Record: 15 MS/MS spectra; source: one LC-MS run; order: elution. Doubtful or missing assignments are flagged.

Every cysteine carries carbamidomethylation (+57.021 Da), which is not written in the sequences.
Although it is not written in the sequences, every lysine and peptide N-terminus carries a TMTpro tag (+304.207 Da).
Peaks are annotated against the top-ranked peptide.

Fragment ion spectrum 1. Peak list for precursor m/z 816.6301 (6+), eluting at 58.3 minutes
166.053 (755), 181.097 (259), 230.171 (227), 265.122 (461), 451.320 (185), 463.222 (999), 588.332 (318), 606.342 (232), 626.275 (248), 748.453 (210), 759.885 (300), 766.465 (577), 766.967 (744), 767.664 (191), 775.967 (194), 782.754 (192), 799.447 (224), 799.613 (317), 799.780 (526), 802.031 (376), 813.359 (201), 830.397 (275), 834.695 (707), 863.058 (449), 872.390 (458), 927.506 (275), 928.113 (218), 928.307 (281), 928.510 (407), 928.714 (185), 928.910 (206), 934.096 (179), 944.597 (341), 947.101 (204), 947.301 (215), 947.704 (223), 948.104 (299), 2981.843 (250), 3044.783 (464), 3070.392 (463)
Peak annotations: -
Proposed sequence: unknown

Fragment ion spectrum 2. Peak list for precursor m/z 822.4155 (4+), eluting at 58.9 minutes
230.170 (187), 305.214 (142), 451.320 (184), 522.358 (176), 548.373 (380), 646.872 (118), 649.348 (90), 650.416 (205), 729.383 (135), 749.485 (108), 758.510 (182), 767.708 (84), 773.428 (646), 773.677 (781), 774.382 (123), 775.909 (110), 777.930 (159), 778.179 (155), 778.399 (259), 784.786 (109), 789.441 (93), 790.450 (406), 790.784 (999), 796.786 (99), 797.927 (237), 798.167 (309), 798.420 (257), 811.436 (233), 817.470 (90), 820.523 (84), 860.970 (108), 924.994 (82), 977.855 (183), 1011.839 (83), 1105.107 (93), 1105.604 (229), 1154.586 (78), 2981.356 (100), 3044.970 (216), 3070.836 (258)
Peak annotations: cleaved tag at 305.214 | y1 at 451.320 | y2 at 548.373 | b4 at 649.348 | b8^2 at 729.383 | y4 at 758.510 | prec-H3PO4^4 at 797.927
Proposed sequence: AASDSCKEPVANS(ph)REAS(ph)PLPK (medium); or AASDS(ph)CKEPVANSREAS(ph)PLPK (very low)
The fragments leave the site open.

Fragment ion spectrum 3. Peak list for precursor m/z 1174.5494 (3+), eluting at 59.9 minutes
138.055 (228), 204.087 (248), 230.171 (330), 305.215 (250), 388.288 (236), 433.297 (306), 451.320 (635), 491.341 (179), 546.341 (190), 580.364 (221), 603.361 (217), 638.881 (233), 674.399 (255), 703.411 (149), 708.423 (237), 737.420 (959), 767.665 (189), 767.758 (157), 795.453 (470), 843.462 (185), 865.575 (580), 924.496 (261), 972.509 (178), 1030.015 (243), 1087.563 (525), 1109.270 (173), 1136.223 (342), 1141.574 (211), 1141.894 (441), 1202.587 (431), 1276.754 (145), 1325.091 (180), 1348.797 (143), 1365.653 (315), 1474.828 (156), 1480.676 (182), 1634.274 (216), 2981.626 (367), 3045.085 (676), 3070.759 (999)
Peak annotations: -
Proposed sequence: no reliable match

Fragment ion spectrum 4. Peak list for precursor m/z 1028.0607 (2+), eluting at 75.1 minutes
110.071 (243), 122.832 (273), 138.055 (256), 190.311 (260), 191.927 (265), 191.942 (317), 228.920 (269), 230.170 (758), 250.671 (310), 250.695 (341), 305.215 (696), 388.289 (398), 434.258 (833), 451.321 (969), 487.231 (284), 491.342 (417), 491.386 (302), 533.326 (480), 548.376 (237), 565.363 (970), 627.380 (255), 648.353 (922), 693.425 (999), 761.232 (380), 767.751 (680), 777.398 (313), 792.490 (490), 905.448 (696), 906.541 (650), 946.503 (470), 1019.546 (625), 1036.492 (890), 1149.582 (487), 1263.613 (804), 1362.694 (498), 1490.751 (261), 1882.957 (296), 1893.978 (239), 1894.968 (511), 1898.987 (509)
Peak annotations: cleaved tag at 305.215 | b1 at 434.258 | y1 at 451.321 | internal QMLN at 487.231 | b2 at 533.326 | y2 at 565.363 | b3 at 648.353 | y3 at 693.425 | b4 at 777.398 | y4 at 792.490 | b5 at 905.448 | y5 at 906.541 | prec-NH3^2 at 1019.546 | b6 at 1036.492 | b7 at 1149.582 | b8 at 1263.613 | b9 at 1362.694 | b10 at 1490.751
Proposed sequence: EVDEQMLNVQNK (high)
Explained intensity: 60%; Order not fixed by the main ion series: none

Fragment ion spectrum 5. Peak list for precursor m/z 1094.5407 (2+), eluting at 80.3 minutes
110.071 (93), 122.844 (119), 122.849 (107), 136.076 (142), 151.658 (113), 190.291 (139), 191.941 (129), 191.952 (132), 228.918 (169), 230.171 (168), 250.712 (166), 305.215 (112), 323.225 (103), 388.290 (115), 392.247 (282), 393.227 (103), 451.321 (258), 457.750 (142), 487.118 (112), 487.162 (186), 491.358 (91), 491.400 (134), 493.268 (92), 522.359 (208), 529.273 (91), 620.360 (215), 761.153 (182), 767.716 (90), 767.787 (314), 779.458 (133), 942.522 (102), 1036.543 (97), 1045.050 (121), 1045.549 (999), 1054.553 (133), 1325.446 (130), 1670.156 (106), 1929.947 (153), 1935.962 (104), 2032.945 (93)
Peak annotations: immonium Y at 136.076 | cleaved tag at 305.215 | b1 at 392.247 | y1 at 451.321 | y2 at 522.359 | b3 at 620.360 | y4 at 779.458 | y5 at 942.522 | prec-H3PO4^2 at 1045.549
Proposed sequence: SIDSS(ph)DSGIYEQAK (very low); or SIDS(ph)SDSGIYEQAK (very low); or SIDSSDS(ph)GIYEQAK (very low)
The fragments leave the site open.
Source protein: T-box brain protein 1 (Tbr1, Q64336)

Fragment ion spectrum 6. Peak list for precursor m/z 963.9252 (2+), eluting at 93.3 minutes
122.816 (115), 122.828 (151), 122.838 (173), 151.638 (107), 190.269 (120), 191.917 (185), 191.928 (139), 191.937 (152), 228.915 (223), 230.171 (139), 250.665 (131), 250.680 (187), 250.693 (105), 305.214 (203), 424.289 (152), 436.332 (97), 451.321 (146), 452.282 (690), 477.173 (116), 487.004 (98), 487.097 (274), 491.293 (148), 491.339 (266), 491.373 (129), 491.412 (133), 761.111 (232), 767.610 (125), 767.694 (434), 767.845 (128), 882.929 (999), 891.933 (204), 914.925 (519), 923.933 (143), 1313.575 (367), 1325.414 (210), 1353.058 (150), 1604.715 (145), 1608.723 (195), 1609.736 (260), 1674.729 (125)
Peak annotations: -
Proposed sequence: no reliable match

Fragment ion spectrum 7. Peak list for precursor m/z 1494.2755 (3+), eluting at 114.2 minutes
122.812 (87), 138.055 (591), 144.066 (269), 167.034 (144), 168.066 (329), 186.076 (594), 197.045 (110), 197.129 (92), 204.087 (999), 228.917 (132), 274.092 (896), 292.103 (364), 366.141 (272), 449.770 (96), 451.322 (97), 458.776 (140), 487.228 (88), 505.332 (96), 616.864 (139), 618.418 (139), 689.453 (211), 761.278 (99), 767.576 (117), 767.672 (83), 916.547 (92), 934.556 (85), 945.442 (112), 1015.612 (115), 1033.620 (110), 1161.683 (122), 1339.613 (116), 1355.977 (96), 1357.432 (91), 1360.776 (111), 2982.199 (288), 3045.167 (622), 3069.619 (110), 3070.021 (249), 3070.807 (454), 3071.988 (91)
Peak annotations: -
Proposed sequence: no reliable match

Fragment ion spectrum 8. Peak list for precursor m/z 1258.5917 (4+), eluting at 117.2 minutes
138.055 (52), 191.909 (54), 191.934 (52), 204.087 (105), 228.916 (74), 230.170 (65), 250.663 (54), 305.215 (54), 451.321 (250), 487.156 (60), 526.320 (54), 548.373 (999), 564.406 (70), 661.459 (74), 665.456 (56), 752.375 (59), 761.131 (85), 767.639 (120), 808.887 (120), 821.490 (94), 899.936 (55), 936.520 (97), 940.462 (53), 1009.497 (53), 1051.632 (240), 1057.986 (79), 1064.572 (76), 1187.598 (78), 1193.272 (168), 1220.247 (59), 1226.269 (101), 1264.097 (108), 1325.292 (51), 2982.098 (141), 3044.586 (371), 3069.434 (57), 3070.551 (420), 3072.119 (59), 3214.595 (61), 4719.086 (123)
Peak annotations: cleaved tag at 305.215 | y1 at 451.321 | y2 at 548.373 | y3 at 661.459 | y4 at 821.490 | y5 at 936.520 | b13-H3PO4^2 at 1057.986 | y6 at 1064.572
Proposed sequence: EQEASKES(ph)ESS(ph)DHPPM(ox)VSEEDISVGYSTFQDCLPK (very low); or EQEASKES(ph)ES(ph)SDHPPM(ox)VSEEDISVGYSTFQDCLPK (very low); or EQEAS(ph)KESESS(ph)DHPPM(ox)VSEEDISVGYSTFQDCLPK (very low); or EQEAS(ph)KES(ph)ESSDHPPM(ox)VSEEDISVGYSTFQDCLPK (very low)
The fragments leave the site open.

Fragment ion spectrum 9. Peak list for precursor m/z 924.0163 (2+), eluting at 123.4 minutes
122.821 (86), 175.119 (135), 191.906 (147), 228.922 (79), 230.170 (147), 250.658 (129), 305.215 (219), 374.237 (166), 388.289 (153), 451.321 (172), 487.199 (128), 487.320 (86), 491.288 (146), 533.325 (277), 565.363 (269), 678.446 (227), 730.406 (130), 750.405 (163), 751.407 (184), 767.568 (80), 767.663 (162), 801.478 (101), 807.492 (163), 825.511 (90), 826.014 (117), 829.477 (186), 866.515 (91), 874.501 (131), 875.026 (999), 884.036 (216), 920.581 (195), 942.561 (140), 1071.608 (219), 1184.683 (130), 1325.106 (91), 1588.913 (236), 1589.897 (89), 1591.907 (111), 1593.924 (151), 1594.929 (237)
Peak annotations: cleaved tag at 305.215 | y1 at 451.321 | b2-H3PO4 at 487.320 | y2 at 565.363 | y3 at 678.446 | b4-H3PO4 at 730.406 | y4 at 807.492 | b5-H3PO4 at 829.477 | prec-H3PO4^2 at 875.026 | y5 at 920.581 | b6-H3PO4 at 942.561 | b7-H3PO4 at 1071.608 | b8-H3PO4 at 1184.683
Proposed sequence: S(ph)LENVLEINK (high)
Explained intensity: 45%; Source protein: Disks large homolog 4 (Dlg4, Q62108); Order not fixed by the main ion series: S1-V5

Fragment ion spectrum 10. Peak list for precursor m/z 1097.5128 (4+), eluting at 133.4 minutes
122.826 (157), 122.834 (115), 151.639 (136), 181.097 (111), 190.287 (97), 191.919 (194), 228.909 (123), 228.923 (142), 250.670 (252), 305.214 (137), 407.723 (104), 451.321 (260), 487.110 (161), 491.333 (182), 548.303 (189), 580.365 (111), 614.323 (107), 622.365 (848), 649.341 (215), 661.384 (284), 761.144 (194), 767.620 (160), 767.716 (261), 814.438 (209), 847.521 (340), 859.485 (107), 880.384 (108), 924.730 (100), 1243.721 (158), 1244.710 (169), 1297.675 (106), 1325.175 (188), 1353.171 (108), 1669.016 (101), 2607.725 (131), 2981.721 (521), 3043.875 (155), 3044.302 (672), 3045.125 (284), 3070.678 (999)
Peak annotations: -
Proposed sequence: unassigned

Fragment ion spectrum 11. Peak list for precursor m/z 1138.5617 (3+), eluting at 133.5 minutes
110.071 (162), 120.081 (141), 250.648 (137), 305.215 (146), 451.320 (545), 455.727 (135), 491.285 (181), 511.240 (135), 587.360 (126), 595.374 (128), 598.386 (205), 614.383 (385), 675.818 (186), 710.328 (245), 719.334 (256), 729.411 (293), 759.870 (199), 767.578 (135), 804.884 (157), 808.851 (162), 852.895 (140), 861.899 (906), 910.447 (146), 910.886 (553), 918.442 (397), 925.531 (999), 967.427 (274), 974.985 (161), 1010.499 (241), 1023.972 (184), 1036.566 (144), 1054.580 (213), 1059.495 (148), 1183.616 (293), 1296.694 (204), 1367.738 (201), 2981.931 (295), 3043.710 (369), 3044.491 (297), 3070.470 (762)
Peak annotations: immonium H at 110.071 | cleaved tag at 305.215 | y1 at 451.320 | y2 at 614.383 | y3 at 729.411 | b11-NH3^2 at 808.851 | y5 at 925.531 | y6-H2O at 1036.566 | y6 at 1054.580 | y7 at 1183.616 | y8 at 1296.694 | y9 at 1367.738
Proposed sequence: EHS(ph)NEHVTESVADLLALEEPVDYK with an M+1 precursor (fairly high)
Explained intensity: 34%; Order not fixed by the main ion series: E1-L15, P20-V21

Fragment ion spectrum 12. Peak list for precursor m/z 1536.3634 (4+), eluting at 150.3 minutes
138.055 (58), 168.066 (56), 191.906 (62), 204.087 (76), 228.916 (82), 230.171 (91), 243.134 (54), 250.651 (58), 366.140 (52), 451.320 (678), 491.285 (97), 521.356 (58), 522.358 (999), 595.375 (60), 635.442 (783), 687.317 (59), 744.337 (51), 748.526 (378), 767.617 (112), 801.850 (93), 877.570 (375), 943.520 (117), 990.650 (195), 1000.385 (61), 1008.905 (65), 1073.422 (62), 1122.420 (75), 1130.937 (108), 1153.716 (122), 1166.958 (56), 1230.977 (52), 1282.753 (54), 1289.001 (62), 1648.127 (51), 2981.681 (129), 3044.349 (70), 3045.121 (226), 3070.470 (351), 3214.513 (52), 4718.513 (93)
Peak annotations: -
Proposed sequence: no reliable match

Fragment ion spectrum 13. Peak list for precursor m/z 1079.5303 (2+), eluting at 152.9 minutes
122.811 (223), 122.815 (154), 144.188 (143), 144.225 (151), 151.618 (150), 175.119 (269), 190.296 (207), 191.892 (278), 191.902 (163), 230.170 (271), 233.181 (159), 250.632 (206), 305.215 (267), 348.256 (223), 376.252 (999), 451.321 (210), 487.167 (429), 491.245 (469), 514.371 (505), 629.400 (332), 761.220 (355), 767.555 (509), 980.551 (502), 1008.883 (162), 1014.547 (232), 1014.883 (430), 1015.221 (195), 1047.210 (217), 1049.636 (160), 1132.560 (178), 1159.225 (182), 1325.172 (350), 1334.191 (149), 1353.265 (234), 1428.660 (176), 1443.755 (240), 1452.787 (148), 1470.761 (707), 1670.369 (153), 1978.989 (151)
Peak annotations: -
Proposed sequence: not identified

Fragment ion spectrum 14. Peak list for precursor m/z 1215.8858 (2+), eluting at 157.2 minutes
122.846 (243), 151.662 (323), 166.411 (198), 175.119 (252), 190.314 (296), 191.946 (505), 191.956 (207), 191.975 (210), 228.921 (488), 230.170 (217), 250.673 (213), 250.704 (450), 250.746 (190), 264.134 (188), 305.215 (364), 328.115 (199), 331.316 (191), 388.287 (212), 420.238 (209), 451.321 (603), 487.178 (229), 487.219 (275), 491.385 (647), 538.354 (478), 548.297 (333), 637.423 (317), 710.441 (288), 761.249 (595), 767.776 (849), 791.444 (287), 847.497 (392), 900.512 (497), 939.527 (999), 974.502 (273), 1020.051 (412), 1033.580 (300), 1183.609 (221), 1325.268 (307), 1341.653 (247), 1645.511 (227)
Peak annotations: -
Proposed sequence: no confident match

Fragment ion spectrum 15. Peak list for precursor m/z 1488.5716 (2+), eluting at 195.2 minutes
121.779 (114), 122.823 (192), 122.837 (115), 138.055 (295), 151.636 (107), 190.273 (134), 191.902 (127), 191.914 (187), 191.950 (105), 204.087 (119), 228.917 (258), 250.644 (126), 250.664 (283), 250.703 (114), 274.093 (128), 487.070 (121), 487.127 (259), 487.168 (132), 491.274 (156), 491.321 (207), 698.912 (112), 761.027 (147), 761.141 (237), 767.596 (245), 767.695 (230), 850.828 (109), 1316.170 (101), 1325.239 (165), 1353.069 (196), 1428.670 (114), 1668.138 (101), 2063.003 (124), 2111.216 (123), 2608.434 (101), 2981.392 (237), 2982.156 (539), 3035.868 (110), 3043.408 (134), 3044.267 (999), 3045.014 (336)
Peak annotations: -
Proposed sequence: no confident match

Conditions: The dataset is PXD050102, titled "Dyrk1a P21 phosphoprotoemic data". The sample analysed here came from Mus musculus. Conditions of this sample: material: whole brain; time: postnatal day 21; extract: phosphopeptide immunoaffinity enrichment. Proteins were digested with trypsin. Measured on Orbitrap Fusion (HCD).